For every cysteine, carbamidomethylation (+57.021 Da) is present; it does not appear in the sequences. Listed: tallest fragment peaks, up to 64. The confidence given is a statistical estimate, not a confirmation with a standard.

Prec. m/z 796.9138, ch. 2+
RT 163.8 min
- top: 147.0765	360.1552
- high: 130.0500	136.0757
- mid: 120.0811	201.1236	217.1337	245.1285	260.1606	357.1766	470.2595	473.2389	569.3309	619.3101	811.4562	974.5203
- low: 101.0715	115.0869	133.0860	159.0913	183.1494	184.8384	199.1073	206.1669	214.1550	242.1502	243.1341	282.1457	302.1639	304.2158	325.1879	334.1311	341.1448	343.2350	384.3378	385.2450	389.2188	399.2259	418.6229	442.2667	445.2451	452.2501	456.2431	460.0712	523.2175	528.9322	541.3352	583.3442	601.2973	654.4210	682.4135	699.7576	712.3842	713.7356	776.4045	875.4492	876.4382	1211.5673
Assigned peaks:
y1 +Q 147.0765
y2 +L 260.1606
y5 +PFD 619.3101
b4 399.2259
b5 +G 456.2431
b6 +I 569.3309
b7 +I 682.4135
b8 +E 811.4562
b9 +Y 974.5203
y1-NH3 130.0500
y2-H2O 242.1502
y2-NH3 243.1341
y3-H2O 357.1766
y5-H2O 601.2973
a6 541.3352
a7 654.4210
internal PT 199.1073
internal PF-CO 217.1337
internal PF 245.1285
internal PFD 360.1552
internal TGII 385.2450
internal PTTGI 470.2595
internal PFDL 473.2389
internal YPFD 523.2175
internal PTTGII 583.3442
imm Q 101.0715
imm F 120.0811
imm Y 136.0757
Top hit: VPTTGIIEYPFDLQ
Est. probability: 98%
Monoisotopic mass: 1591.8134 Da | Backbone bonds with an ion: 8 of 13 | Protein's organism: Homo sapiens | Measured neutral mass: 1591.813 Da | Termini: one end was not made by the enzyme | Stretches of unproven order: V1-T4, P10-D12

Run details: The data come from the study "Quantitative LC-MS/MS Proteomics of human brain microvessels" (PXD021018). Organism of origin: Homo sapiens. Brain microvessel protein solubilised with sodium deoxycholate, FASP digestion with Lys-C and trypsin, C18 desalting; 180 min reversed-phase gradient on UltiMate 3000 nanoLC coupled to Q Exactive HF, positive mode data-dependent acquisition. Protease: trypsin. Recorded with HCD fragmentation (instrument: Q Exactive HF).